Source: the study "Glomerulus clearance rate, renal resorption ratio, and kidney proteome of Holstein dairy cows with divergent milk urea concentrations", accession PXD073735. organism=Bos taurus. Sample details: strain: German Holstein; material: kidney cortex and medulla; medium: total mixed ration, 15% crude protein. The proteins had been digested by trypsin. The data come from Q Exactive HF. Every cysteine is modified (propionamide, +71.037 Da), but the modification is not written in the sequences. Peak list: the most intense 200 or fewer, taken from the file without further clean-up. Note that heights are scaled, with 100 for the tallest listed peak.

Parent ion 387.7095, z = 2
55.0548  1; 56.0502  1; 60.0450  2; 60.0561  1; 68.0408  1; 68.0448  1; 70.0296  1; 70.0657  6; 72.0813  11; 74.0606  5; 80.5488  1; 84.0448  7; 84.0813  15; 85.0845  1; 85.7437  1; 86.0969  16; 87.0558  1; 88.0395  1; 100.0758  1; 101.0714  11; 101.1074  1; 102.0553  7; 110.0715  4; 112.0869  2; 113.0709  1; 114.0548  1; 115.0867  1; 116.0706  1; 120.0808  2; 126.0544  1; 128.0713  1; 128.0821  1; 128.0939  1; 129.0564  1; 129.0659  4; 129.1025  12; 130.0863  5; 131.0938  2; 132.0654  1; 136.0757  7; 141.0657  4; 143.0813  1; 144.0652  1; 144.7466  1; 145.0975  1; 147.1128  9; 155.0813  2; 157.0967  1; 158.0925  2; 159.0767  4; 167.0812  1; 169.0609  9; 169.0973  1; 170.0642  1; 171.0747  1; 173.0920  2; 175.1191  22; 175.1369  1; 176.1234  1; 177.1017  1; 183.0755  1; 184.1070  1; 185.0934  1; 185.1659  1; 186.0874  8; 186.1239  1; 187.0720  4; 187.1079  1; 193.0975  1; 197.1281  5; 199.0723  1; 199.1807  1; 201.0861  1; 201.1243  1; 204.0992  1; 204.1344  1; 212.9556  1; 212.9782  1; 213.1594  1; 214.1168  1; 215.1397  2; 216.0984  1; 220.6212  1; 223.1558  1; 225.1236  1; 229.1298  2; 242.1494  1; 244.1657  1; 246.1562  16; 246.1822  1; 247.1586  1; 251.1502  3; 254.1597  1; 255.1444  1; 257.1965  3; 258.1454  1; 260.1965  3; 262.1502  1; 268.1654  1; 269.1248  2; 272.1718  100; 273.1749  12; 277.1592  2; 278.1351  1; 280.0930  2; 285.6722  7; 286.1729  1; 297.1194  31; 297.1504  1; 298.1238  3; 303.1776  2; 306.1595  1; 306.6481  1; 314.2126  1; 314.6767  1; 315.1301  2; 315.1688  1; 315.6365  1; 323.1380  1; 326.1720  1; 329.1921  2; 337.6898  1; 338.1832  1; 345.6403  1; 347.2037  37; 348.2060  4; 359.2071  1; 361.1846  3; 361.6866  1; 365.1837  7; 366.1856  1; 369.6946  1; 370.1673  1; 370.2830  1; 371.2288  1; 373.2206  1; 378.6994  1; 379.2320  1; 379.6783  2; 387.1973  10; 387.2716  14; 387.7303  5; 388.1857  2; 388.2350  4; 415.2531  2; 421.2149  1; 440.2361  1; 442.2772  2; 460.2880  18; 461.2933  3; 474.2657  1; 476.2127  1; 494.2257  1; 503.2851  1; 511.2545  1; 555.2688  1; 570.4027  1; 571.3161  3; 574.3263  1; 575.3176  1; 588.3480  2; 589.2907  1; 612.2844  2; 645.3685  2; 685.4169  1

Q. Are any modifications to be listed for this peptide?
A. No, there is none to report.

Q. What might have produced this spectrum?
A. EGQLTAR, probability 0.99

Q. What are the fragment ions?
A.
175.1191,y1
246.1562,y2
347.2037,y3
460.2880,y4
588.3480,y5
645.3685,y6
187.0720,b2
315.1301,b3
158.0925,y1-NH3
229.1298,y2-NH3
329.1921,y3-H2O
442.2772,y4-H2O
571.3161,y5-NH3
285.6722,y5-H2O 2+
314.6767,y6-NH3 2+
169.0609,b2-H2O
297.1194,b3-H2O
511.2545,b5-H2O
102.0553,a1
159.0767,a2
378.6994,p-H2O 2+
74.0606,Imm-T
84.0448,Imm-E-H2O
86.0969,Imm-L/I
101.0714,Imm-Q
112.0869,Imm-R-NH3
170.0642,b2-H2O iso1
176.1234,y1 iso1
247.1586,y2 iso1
286.1729,y5-H2O 2+ iso1
298.1238,b3-H2O iso1
348.2060,y3 iso1
461.2933,y4 iso1